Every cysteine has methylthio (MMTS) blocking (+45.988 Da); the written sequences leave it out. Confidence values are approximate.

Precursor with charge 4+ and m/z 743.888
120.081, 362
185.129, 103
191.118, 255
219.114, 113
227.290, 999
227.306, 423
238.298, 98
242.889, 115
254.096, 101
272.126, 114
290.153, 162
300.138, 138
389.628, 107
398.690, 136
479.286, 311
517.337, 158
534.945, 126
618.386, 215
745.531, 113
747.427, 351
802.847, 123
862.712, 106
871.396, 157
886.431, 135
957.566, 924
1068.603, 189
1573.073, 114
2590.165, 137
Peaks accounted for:
y9: 957.57
F immonium: 120.08
y7: 747.43
y9^2: 479.29
a2: 191.12
y6: 618.39
y10-NH3: 1068.60
b3: 290.15
y5: 517.34
int PMA: 300.14
b9-H2O: 886.43
int AEA: 272.13
b2: 219.11
int AL: 185.13
Top hit: AFAEALDSVPMALAENSGLQPIETLSAVK (tentative)

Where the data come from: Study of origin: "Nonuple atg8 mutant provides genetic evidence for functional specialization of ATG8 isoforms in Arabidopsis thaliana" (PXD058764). The sample was taken from Arabidopsis thaliana. Proteolytic enzyme: trypsin. Instrument: Orbitrap Exploris 480; fragmentation: HCD.